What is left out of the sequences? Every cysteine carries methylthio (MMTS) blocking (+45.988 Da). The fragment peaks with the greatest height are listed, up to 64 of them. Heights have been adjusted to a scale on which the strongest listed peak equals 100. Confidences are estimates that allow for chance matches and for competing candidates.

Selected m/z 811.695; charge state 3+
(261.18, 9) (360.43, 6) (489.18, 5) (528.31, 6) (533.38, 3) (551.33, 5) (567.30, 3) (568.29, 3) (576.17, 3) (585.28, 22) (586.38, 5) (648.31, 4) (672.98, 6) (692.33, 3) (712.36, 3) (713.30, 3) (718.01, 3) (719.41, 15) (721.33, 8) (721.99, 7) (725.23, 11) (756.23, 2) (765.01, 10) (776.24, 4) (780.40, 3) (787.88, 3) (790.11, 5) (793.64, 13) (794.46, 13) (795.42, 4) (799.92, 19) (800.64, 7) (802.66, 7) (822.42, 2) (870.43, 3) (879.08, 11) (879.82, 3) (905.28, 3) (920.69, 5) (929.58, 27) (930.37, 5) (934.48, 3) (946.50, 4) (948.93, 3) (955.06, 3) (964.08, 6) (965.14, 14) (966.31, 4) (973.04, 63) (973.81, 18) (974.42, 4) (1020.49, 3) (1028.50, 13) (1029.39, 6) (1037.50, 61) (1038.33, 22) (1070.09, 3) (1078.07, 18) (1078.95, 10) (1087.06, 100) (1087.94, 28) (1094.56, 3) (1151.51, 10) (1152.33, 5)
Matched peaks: 261.18: b2 | 489.18: b4 | 576.17: b5 | 672.98: y12 2+ | 692.33: y6 | 721.33: y13 2+ | 725.23: y20 3+ | 765.01: y14 2+ | 879.08: y16 2+ | 905.28: b8 | 929.58: y17 2+ | 965.14: y9 | 966.31: y9 M+1 | 973.04: y18 2+ | 1028.50: y19-H2O 2+ | 1037.50: y19 2+ | 1078.07: y20-H2O 2+ | 1087.06: y20 2+ | 1094.56: b20 2+ | 1151.51: y21 2+
Peptide: MEVESTNNSPHEISADESTEVK
Match probability: 99%
Modified residues: none
Matched intensity: 56%
Backbone bonds with an ion: 12 of 21
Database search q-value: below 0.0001
Species: Bemisia tabaci
Neutral mass: 2432.063 Da
Order not shown by the fragments: H11-I13, S14-D16, E17-E20, V21-K22

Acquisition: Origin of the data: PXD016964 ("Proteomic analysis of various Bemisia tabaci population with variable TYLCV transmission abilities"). organism=Bemisia tabaci. Sample conditions: material: whole adult insects; medium: cotton seedlings. The peptides come from proteins digested with trypsin. The spectra were recorded on LTQ Orbitrap Velos. Expect fragment mass errors of up to 0.5 m/z.